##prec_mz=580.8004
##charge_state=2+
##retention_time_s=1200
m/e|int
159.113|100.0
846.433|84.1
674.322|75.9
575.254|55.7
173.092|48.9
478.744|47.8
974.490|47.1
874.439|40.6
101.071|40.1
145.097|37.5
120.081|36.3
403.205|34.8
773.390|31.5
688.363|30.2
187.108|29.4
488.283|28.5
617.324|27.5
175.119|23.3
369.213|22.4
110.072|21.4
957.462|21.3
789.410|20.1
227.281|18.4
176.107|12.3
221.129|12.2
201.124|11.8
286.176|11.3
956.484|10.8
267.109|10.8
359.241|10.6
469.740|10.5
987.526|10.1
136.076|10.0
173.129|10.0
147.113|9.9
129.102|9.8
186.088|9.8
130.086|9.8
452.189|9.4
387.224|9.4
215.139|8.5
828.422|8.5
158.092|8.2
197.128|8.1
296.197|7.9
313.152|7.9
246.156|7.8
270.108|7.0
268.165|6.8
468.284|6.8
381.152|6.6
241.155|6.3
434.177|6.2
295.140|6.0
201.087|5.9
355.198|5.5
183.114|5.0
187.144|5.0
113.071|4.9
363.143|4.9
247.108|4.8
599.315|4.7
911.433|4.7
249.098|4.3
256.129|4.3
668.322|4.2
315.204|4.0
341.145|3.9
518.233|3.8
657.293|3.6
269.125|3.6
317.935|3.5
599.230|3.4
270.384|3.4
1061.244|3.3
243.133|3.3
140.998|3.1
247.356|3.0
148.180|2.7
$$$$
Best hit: SVQGTAEELAR
Confidence in the match: 99%
Modifications: none
Molecular formula: C47H81N15O19
Monoisotopic mass: 1159.5833 Da
Bond coverage: 9 of 10
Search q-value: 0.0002
Measured neutral mass: 1159.586 Da
Termini: one end was not made by the enzyme
Residues the ladder does not order: S1-V2
Peak assignments: 175.119 -> y1; 246.156 -> y2; 359.241 -> y3; 488.283 -> y4; 617.324 -> y5; 688.363 -> y6; 789.410 -> y7; 846.433 -> y8; 974.490 -> y9; 187.108 -> b2; 158.092 -> y1-NH3; 599.315 -> y5-H2O; 828.422 -> y8-H2O; 956.484 -> y9-H2O; 957.462 -> y9-NH3; 478.744 -> y9-H2O++; 159.113 -> a2; 101.071 -> Q immonium

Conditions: The protease here was trypsin. These are HCD spectra.